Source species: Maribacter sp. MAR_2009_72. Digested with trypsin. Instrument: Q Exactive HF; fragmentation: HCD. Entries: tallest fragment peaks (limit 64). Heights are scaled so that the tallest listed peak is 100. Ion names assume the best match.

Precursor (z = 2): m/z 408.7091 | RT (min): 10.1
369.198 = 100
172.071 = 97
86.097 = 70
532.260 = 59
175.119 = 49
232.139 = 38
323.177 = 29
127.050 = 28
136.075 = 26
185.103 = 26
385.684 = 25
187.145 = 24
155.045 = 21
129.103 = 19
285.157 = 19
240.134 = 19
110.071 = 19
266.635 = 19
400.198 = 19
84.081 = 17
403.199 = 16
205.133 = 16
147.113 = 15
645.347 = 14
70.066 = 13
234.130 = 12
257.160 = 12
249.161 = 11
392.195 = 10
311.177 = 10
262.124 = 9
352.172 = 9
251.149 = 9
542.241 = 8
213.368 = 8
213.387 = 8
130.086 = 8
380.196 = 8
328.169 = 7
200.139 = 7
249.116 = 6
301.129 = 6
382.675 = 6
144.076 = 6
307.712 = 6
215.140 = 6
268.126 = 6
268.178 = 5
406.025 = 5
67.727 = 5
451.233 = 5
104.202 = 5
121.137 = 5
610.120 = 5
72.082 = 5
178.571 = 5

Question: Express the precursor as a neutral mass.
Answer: Computed: 815.404 Da. Method: (m/z − 1.00728) × 2.

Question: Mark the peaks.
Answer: 175.119 y1 | 232.139 y2 | 369.198 y3 | 532.260 y4 | 266.635 y4^2 | 645.347 y5 | 323.177 y5^2 | 380.196 y6^2 | 172.071 b2 | 285.157 b3 | 352.172 y3-17 | 155.045 b2-17 | 268.126 b3-17 | 144.076 a2 | 257.160 a3 | 400.198 parent-17^2 | 301.129 int(YH) | 86.097 immonium L/I | 110.071 immonium H | 136.075 immonium Y

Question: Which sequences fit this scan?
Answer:
1) GNLYHGR (prob. 99%)